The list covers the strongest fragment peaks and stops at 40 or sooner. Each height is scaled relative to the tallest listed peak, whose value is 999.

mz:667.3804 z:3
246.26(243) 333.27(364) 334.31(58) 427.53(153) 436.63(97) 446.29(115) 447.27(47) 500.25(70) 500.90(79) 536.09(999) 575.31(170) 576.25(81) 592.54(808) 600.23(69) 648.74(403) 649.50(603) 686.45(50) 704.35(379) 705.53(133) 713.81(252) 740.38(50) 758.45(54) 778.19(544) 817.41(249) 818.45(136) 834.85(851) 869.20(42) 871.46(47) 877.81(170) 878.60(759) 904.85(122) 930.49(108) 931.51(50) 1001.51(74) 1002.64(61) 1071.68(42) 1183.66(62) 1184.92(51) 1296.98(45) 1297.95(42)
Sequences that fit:
* [TMT6plex]-QEIASLQALIEELSAR: secure, 99%
Mods: a TMT 6/10/11-plex tag on the N-terminus
Precursor error: +2.1 ppm
Intensity explained: 77%
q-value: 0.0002
Protein: Hydroxylamine reductase (PAPYR_8970, A0ABQ8U9F8)
Residues: 93-108
Protein's organism: Paratrimastix pyriformis
Order not fixed by the main ion series: Q1-I3, A4-S5, A15-R16
Peak annotations: 246.26 (y2) | 333.27 (y3) | 446.29 (y4) | 447.27 (y4 isotope) | 500.25 (b7^2) | 536.09 (b8^2) | 575.31 (y5) | 576.25 (y5 isotope) | 592.54 (b9^2) | 600.23 (b3) | 648.74 (b10^2) | 686.45 (y6-18) | 704.35 (y6) | 705.53 (y6 isotope) | 713.81 (b11^2) | 740.38 (b5-18) | 758.45 (b5) | 778.19 (b12^2) | 817.41 (y7) | 818.45 (y7 isotope) | 834.85 (b13^2) | 869.20 (b14-18^2) | 871.46 (b6) | 877.81 (b14^2) | 904.85 (b15-18^2 or b15-17^2) | 930.49 (y8) | 931.51 (y8 isotope) | 1001.51 (y9) | 1183.66 (b9)

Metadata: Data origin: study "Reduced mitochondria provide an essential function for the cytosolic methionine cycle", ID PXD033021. The sample under study is from Paratrimastix pyriformis. Sample conditions: material: cells; tmt channels: differential centrifugation subcellular fractions (LOPIT). Enzymatic digestion was performed using trypsin. Instrument: Orbitrap Fusion (fragmentation by CID). Expect fragment mass errors of up to 0.5 m/z.